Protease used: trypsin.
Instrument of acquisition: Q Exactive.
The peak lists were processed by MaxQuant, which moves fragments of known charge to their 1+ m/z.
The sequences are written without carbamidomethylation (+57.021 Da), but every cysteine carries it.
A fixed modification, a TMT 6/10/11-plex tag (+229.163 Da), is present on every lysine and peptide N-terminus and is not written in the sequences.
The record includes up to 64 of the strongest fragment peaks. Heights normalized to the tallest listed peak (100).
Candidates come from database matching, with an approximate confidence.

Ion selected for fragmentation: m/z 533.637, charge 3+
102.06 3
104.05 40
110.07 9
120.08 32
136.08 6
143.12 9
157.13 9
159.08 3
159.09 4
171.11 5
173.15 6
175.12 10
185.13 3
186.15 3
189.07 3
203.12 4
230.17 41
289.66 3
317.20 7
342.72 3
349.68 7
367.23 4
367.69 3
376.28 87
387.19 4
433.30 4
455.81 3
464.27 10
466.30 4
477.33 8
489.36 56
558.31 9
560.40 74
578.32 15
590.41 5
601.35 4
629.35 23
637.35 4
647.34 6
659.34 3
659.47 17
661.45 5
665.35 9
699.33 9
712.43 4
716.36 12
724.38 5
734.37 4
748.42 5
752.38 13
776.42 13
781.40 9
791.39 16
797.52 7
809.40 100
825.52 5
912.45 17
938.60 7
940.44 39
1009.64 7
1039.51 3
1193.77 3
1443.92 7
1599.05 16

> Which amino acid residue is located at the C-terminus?
Residue: lysine (K).

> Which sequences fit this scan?
1) SFNSSGMVAIK: 0.99

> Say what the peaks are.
{"104.05": "imm M", "120.08": "imm F", "143.12": "internal-VA-CO", "157.13": "internal-AI-CO", "171.11": "internal-VA", "185.13": "internal-AI", "189.07": "internal-GM", "230.17": "cleaved tag", "317.20": "b1", "376.28": "y1", "464.27": "b2", "489.36": "y2", "560.40": "y3", "578.32": "b3", "637.35": "a4", "647.34": "b4-H2O", "659.47": "y4", "665.35": "b4", "724.38": "a5", "734.37": "b5-H2O", "752.38": "b5", "781.40": "a6", "791.39": "b6-H2O", "809.40": "b6", "912.45": "a7", "940.44": "b7", "1039.51": "b8"}

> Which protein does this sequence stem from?
Cell division protein FtsA (ftsA, Q0K6M8), residues 89 to 99.

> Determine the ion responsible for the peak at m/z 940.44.
The m/z 940.44 peak is b7, meaning the first 7 residues (SFNSSGM), charge 1+.

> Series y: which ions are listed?
y1, y2, y3 and y4.